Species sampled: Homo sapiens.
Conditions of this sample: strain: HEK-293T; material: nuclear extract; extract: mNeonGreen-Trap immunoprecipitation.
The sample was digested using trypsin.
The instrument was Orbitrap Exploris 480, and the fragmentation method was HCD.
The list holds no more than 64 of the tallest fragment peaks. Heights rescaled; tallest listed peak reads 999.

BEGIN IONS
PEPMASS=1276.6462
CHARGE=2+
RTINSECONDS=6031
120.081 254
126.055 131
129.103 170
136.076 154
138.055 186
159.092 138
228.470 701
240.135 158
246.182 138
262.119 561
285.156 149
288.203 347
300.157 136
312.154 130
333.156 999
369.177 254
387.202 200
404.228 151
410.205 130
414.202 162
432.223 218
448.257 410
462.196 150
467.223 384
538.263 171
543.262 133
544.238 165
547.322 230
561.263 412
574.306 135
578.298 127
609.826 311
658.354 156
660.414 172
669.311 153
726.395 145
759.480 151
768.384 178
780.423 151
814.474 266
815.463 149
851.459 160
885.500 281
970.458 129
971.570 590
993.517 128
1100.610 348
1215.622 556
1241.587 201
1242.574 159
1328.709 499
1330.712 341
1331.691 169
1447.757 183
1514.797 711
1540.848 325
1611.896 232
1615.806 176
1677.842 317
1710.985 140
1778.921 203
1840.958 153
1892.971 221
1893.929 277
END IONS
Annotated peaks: y2 +VK (246.18), y4 +MA (448.26), y5 +V (547.32), y6 +L (660.41), y7 +V (759.48), y9 +PD (971.57), y10 +E (1100.61), y11 +D (1215.62), y12 +I (1328.71), y13 +W (1514.80), y14 +Y (1677.84), y15 +T (1778.92), y16 +N (1892.97), b2 +FN (262.12), b3 +A (333.16), b4 +V (432.22), b5 +E (561.26), y1-H2O (129.10), b5-H2O (543.26), b5-NH3 (544.24), a4 (404.23), int(NAV) (285.16), int(AVE) (300.16), int(PDV) (312.15), int(NAVE) (414.20), F immonium (120.08), Y immonium (136.08), W immonium (159.09)
Best candidate: FNAVEVNTYWIDEPDVLVMAVK (99%)
Molecular formula: C118H178N26O35S; Cleavages seen: 17 of 21; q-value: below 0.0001; Species: Homo sapiens; Stretches of unproven order: F1-N2, P14-D15, M19-A20, V21-K22